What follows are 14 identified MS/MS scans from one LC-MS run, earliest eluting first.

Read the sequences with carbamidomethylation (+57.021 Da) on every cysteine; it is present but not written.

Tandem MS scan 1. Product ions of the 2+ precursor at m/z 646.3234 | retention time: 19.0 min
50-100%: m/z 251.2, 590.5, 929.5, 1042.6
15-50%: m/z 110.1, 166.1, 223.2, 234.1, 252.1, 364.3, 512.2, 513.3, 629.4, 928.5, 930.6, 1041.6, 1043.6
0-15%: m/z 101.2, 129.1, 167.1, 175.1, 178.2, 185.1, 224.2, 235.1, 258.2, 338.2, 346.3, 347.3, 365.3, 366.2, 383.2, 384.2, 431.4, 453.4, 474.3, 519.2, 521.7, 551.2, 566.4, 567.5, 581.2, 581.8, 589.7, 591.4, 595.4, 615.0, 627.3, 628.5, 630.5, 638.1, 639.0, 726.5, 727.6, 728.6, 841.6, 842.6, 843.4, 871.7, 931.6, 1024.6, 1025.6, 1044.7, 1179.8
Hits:
1. LHLSDVDEAHR, almost certain, 99%
Intensity explained: 33%
Protein: Microtubule associated protein SPM1 (SPM1, S8F1Y1)
Explained peaks: 175.1 -> y1 | 383.2 -> y3 | 512.2 -> y4 | 627.3 -> y5 | 726.5 -> y6 | 841.6 -> y7 | 928.5 -> y8 | 1041.6 -> y9 | 251.2 -> b2 | 364.3 -> b3 | 566.4 -> b5 | 1024.6 -> y9-NH3 | 346.3 -> b3-H2O | 223.2 -> a2 | 110.1 -> imm(H)

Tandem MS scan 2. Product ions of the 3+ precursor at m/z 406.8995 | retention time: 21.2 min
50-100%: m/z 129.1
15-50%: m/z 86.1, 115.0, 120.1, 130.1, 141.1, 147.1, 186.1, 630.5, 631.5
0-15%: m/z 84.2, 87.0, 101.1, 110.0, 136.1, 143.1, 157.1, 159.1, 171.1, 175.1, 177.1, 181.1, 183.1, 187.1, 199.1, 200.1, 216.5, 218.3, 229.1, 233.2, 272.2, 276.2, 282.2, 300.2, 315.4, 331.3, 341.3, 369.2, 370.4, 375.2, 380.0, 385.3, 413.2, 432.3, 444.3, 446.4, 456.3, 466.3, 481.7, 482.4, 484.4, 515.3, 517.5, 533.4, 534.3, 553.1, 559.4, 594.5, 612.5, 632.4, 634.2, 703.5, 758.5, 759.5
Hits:
1. GGAAGFKPTTLAK, almost certain, 99%
Intensity explained: 52%
Protein: Formin FRM1 (FRM1, S8F5G6)
Explained peaks: 147.1 -> y1 | 218.3 -> y2 | 331.3 -> y3 | 432.3 -> y4 | 533.4 -> y5 | 630.5 -> y6 | 758.5 -> y7 | 481.7 -> y9^2+ | 517.5 -> y10^2+ | 115.0 -> b2 | 186.1 -> b3 | 129.1 -> y1-H2O | 515.3 -> y5-H2O | 86.1 -> imm(L/I) | 120.1 -> imm(F) | 631.5 -> y6 isotope

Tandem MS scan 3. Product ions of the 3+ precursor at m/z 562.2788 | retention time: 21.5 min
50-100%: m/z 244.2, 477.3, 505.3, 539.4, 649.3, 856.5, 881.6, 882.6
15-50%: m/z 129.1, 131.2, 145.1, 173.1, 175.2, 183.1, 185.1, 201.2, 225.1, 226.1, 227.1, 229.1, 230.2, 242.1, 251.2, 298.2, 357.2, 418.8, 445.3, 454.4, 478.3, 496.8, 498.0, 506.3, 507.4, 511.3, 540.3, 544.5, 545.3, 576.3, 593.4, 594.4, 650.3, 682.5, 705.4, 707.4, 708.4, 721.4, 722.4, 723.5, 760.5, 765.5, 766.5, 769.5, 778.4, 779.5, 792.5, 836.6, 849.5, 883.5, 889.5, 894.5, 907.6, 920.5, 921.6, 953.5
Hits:
1. KEAPLPEAAEGSPCTK, highly likely, 90%
Intensity explained: 30%
Protein: Transmembrane protein (TGME49_312150, A0A125YW17)
Explained peaks: 505.3 -> y4 | 649.3 -> y6 | 778.4 -> y7 | 849.5 -> y8 | 920.5 -> y9 | 539.4 -> b5 | 765.5 -> b7 | 836.6 -> b8 | 418.8 -> b8^2+ | 907.6 -> b9 | 454.4 -> b9^2+ | 889.5 -> b9-H2O | 445.3 -> b9-H2O^2+ | 540.3 -> b5 isotope | 650.3 -> y6 isotope | 779.5 -> y7 isotope

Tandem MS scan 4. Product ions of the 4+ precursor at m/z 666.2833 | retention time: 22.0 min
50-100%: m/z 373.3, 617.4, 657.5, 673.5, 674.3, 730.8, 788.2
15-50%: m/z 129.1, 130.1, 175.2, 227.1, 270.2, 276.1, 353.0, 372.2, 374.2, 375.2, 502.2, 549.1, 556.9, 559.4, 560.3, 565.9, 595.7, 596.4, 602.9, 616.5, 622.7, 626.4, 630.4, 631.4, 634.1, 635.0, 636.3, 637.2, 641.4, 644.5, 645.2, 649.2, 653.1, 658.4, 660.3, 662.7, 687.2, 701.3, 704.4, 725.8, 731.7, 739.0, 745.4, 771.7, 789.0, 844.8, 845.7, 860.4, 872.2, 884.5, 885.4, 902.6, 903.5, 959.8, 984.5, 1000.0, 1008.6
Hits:
1. RDDDDSGGQERDLDNNDDASVPEK, almost certain, 99%
Intensity explained: 33%
Protein: ATP-dependent metallopeptidase HflB subfamily protein (TGME49_202630, S8F993)
Explained peaks: 276.1 -> y2 | 373.3 -> y3 | 559.4 -> y5 | 630.4 -> y6 | 745.4 -> y7 | 860.4 -> y8 | 502.2 -> b4 | 617.4 -> b5 | 704.4 -> b6 | 616.5 -> b11^2+ | 730.8 -> b13^2+ | 788.2 -> b14^2+ | 687.2 -> b6-NH3 | 129.1 -> a1 or y1-H2O | 374.2 -> y3 isotope

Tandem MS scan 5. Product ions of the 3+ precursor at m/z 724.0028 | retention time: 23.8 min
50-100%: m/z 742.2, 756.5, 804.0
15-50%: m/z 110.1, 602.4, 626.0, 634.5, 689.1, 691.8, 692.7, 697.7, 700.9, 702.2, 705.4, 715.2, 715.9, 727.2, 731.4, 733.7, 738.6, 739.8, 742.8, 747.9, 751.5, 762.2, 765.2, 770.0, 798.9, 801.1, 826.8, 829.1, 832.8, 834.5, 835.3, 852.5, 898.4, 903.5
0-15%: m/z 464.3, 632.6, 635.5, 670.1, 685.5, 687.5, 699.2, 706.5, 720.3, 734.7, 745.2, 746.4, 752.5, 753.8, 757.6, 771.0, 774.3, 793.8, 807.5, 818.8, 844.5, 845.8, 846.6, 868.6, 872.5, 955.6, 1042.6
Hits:
1. KTDDAATAEPSNAM(+15.99)SSLTSTR, highly likely, 90%
Intensity explained: 24%
Protein: Bifunctional dihydrofolate reductase-thymidylate synthase (Q07422)
Explained peaks: 464.3 -> y4 | 751.5 -> y7 | 898.4 -> y8 | 634.5 -> y12^2+ | 699.2 -> y13^2+ | 602.4 -> b6 | 774.3 -> b8 | 903.5 -> b9 | 753.8 -> b15^2+ | 685.5 -> b7-H2O | 756.5 -> b8-H2O | 752.5 -> y7 isotope | 757.6 -> b8-H2O isotope

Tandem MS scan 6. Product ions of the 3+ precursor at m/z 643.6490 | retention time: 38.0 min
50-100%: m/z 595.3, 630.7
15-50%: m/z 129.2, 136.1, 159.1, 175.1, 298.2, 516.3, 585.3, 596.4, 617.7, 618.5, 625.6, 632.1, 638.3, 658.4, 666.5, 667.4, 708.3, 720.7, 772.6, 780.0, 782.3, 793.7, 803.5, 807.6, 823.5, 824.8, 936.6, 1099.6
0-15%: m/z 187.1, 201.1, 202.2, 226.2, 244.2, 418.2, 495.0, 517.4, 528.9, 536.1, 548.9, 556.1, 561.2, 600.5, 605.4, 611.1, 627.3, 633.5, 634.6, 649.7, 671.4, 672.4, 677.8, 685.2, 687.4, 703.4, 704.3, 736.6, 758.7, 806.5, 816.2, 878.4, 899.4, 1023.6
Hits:
1. LSNSSSSGDASLDIPSHVR, almost certain, 99%
Intensity explained: 25%
Protein: Phospholipase D active site domain-containing protein (TGME49_309940, S8GCW7)
Explained peaks: 175.1 -> y1 | 595.3 -> y5 | 708.3 -> y6 | 823.5 -> y7 | 936.6 -> y8 | 1023.6 -> y9 | 605.4 -> y11^2+ | 201.1 -> b2 | 418.2 -> b9^2+ | 806.5 -> y7-NH3 | 703.4 -> b8-NH3 | 298.2 -> b3-NH3 or y5^2+ | 596.4 -> y5 isotope

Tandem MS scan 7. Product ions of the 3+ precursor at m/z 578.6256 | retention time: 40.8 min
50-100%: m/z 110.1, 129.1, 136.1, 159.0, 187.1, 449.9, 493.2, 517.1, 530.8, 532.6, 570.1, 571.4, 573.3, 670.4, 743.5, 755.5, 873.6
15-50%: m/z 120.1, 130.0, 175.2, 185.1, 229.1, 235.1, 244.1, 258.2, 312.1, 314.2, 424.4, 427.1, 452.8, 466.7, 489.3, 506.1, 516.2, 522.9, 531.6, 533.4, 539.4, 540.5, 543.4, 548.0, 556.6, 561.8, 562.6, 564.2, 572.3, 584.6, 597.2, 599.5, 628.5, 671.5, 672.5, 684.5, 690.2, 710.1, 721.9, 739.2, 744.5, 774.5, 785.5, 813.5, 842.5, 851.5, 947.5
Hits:
1. DAAGKEEEPHVLWPR, almost certain, 99%
Intensity explained: 17%
Protein: MIF4G domain-containing protein (TGME49_269180, S8GIM9)
Explained peaks: 175.2 -> y1 | 571.4 -> y4 | 670.4 -> y5 | 452.8 -> y7^2+ | 739.2 -> y12^2+ | 774.5 -> y13^2+ | 187.1 -> b2 | 258.2 -> b3 | 110.1 -> imm(H)

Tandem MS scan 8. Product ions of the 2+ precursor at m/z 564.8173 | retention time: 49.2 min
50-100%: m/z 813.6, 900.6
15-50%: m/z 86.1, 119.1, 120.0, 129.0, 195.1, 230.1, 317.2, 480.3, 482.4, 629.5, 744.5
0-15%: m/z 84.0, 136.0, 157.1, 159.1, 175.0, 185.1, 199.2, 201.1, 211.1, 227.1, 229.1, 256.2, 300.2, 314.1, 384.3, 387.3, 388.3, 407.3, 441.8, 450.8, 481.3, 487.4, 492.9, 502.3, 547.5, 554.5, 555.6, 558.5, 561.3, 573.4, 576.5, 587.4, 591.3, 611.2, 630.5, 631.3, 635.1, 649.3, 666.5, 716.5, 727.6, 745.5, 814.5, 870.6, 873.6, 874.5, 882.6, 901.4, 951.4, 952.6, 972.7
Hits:
1. GVVEDAAVGALK, almost certain, 98%
Intensity explained: 22%
Protein: CorA family Mg2+ transporter protein (TGME49_305190, S8EYG0)
Explained peaks: 388.3 -> y4 | 487.4 -> y5 | 558.5 -> y6 | 629.5 -> y7 | 744.5 -> y8 | 873.6 -> y9 | 972.7 -> y10 | 157.1 -> b2 | 256.2 -> b3 | 482.4 -> b5-H2O | 86.1 -> imm(L/I) | 630.5 -> y7 isotope | 745.5 -> y8 isotope | 874.5 -> y9 isotope

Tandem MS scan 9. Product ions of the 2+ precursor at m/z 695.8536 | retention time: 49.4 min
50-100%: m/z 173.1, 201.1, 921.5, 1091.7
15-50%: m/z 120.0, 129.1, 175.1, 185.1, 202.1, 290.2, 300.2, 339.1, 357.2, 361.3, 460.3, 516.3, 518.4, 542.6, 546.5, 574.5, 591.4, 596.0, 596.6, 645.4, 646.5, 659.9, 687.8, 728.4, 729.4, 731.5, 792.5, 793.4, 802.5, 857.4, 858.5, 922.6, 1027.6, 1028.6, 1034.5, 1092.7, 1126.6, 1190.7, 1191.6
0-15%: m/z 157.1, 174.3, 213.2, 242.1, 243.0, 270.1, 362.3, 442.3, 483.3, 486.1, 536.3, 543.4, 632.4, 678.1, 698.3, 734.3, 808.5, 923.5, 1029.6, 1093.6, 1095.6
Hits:
1. SIVGLEM(+15.99)ANVADR, almost certain, 99%
Intensity explained: 51%
Protein: ClpB, putative (TGME49_275690, S8FDW1)
Explained peaks: 175.1 -> y1 | 290.2 -> y2 | 361.3 -> y3 | 460.3 -> y4 | 645.4 -> y6 | 792.5 -> y7 | 921.5 -> y8 | 1034.5 -> y9 | 1091.7 -> y10 | 546.5 -> y10^2+ | 1190.7 -> y11 | 596.0 -> y11^2+ | 201.1 -> b2 | 300.2 -> b3 | 357.2 -> b4 | 728.4 -> b7-H2O | 173.1 -> a2 | 442.3 -> y4-H2O or a5 | 362.3 -> y3 isotope | 793.4 -> y7 isotope | 922.6 -> y8 isotope | 1092.7 -> y10 isotope | 1191.6 -> y11 isotope

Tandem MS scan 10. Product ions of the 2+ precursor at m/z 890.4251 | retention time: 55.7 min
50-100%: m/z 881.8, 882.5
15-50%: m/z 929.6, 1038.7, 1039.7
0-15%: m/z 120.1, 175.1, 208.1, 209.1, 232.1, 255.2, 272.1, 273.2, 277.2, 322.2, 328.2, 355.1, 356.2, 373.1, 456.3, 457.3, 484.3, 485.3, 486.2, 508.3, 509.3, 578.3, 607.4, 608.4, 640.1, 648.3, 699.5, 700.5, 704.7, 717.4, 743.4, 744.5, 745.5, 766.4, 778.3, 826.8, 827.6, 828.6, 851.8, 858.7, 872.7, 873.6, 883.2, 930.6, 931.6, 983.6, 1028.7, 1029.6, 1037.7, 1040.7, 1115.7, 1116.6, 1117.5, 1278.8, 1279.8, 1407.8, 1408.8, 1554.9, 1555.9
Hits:
1. QPFEYSVGQHVGEFR, almost certain, 99%
Intensity explained: 58%
Protein: Phosphatidylserine decarboxylase proenzyme, mitochondrial (TGME49_225550, S8F0R8)
Explained peaks: 175.1 -> y1 | 322.2 -> y2 | 508.3 -> y4 | 607.4 -> y5 | 744.5 -> y6 | 872.7 -> y7 | 929.6 -> y8 | 1028.7 -> y9 | 1115.7 -> y10 | 1278.8 -> y11 | 640.1 -> y11^2+ | 1407.8 -> y12 | 1554.9 -> y13 | 456.3 -> y8-H2O^2+ | 208.1 -> b2-H2O | 355.1 -> b3-H2O | 484.3 -> b4-H2O | 485.3 -> b4-NH3 | 648.3 -> b5-NH3 | 881.8 -> precursor-H2O^2+ | 120.1 -> imm(F) | 486.2 -> b4-NH3 isotope | 509.3 -> y4 isotope | 745.5 -> y6 isotope | 930.6 -> y8 isotope | 1029.6 -> y9 isotope | 1116.6 -> y10 isotope | 1279.8 -> y11 isotope | 1408.8 -> y12 isotope | 1555.9 -> y13 isotope

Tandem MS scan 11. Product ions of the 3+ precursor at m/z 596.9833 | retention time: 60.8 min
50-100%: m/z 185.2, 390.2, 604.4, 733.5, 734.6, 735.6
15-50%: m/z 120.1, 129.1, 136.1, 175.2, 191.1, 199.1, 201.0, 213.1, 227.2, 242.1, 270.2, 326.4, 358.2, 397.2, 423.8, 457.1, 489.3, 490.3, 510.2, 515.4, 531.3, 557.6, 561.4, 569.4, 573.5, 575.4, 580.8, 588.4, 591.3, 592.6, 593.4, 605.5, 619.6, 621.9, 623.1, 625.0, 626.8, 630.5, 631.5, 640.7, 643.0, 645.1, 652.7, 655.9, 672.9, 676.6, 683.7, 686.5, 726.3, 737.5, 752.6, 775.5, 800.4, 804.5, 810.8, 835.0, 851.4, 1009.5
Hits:
1. IVILAETGSTAEDVTNR, almost certain, 99%
Intensity explained: 32%
Protein: C3H1-type domain-containing protein (TGME49_306400, S8G6X4)
Explained peaks: 175.2 -> y1 | 390.2 -> y3 | 489.3 -> y4 | 604.4 -> y5 | 733.5 -> y6 | 804.5 -> y7 | 640.7 -> y12^2+ | 213.1 -> b2 | 326.4 -> b3 | 510.2 -> b5 | 185.2 -> a2 | 591.3 -> precursor-H2O^3+ | 605.5 -> y5 isotope

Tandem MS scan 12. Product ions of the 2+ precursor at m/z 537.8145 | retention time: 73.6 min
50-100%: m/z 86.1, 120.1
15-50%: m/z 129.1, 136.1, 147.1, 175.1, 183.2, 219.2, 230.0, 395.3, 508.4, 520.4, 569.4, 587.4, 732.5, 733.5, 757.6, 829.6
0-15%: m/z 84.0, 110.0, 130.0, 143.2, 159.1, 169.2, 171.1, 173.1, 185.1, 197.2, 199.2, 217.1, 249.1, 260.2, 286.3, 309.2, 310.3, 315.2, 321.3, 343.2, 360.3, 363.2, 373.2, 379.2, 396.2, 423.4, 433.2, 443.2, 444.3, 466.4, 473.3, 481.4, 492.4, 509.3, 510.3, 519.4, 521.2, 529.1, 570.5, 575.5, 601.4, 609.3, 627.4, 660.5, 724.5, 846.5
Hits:
1. DGGLYPVLLK, almost certain, 99%
Intensity explained: 38%
Protein: GYF domain-containing protein (TGME49_311880, A0A125YI95)
Explained peaks: 147.1 -> y1 | 260.2 -> y2 | 373.2 -> y3 | 569.4 -> y5 | 732.5 -> y6 | 423.4 -> y7^2+ | 173.1 -> b2 | 230.0 -> b3 | 343.2 -> b4 | 315.2 -> a4 | 86.1 -> imm(L/I) | 136.1 -> imm(Y) | 570.5 -> y5 isotope | 733.5 -> y6 isotope

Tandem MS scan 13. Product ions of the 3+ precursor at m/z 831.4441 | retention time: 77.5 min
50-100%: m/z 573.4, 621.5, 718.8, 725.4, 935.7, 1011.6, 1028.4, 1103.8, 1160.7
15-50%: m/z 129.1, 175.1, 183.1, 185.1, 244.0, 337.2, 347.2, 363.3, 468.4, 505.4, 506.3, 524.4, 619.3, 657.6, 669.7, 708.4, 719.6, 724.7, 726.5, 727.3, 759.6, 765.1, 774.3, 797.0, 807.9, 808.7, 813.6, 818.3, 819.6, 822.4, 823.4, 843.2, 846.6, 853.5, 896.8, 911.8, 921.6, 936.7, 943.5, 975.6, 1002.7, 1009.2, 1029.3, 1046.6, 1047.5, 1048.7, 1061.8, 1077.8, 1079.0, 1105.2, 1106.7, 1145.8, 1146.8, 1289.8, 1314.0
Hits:
1. GASAGQSSSEFVAPAPLPLPPDLRK, highly likely, 90%
Intensity explained: 21%
Protein: Apicomplexan specific, related protein (TGME49_219500, S8FZF3)
Explained peaks: 725.4 -> y6 | 935.7 -> y8 | 1048.7 -> y9 | 1145.8 -> y10 | 1314.0 -> y12 | 657.6 -> y12^2+ | 1103.8 -> y21^2+ | 129.1 -> b2 | 505.4 -> b11^2+ | 708.4 -> y6-NH3 | 726.5 -> y6 isotope | 936.7 -> y8 isotope

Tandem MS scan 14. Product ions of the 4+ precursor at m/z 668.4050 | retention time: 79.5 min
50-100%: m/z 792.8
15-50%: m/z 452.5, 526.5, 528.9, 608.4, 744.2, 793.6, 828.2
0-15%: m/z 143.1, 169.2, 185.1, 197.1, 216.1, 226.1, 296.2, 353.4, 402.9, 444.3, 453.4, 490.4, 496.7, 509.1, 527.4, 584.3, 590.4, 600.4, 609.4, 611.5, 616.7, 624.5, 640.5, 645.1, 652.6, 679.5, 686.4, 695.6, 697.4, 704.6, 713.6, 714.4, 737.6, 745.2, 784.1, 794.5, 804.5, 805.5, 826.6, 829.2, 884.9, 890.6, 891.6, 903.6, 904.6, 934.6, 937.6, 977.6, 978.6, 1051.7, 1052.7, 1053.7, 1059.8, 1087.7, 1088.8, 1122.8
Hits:
1. RAPSPVPVVLAPPTGPAPQIAILRPR, highly likely, 90%
Intensity explained: 52%
Protein: C3H1-type domain-containing protein (TGME49_306400, S8G6X4)
Explained peaks: 695.6 -> y13^2+ | 744.2 -> y14^2+ | 792.8 -> y15^2+ | 528.9 -> y15^3+ | 828.2 -> y16^2+ | 608.4 -> b6 | 353.4 -> b7^2+ | 402.9 -> b8^2+ | 903.6 -> b9 | 452.5 -> b9^2+ | 1087.7 -> b11 | 804.5 -> b8 or b17^2+ | 609.4 -> b6 isotope | 904.6 -> b9 isotope | 1088.8 -> b11 isotope

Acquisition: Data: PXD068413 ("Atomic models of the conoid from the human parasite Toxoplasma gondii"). organism=Toxoplasma gondii. Isolated conoid preparation run on 12% Bis-Tris SDS-PAGE, lanes cut into three sections and pooled, in-gel trypsin digestion; 2 h gradient on C18 CSH nanocolumn, Orbitrap Eclipse OT-IT-HCD. Digestion: trypsin. MS used: Orbitrap Eclipse. MS2 resolution: low (0.5 m/z tolerance).